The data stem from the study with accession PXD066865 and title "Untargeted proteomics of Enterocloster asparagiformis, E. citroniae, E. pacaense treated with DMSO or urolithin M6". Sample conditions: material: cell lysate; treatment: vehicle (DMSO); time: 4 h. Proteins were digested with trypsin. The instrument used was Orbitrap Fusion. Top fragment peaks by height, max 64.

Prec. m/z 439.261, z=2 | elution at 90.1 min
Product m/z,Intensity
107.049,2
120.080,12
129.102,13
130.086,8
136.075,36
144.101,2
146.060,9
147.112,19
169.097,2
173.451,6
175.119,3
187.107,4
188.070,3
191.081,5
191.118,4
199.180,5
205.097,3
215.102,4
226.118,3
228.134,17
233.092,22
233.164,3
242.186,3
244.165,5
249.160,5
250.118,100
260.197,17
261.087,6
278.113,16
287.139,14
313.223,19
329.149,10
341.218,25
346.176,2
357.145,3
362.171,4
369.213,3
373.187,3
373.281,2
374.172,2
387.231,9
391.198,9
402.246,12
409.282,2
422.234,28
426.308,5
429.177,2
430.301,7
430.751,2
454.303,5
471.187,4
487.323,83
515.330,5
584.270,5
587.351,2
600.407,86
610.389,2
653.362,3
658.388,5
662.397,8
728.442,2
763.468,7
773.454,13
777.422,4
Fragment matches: y1-H2O at 129.102; y1-NH3 at 130.086; imm. Y at 136.075; y1 at 147.112; LGG internal at 228.134; y2-H2O at 242.186; y5^2+ at 244.165; a2 at 250.118; y2 at 260.197; b2-NH3 at 261.087; b2 at 278.113; LGGL internal at 341.218; b3-H2O at 373.187; y3 at 373.281; b3-NH3 at 374.172; b3 at 391.198; y4 at 430.301; precursor-NH3^2+ at 430.751; y5 at 487.323; y6 at 600.407; y7 at 763.468
Best hit: NYLGGLIK - secure
PTMs: none; Calculated mass: 876.5069 Da; Explained intensity: 64%; Cleavages seen: 7 of 7; Protein's organism: Enterocloster hominis; Precursor neutral mass: 876.507 Da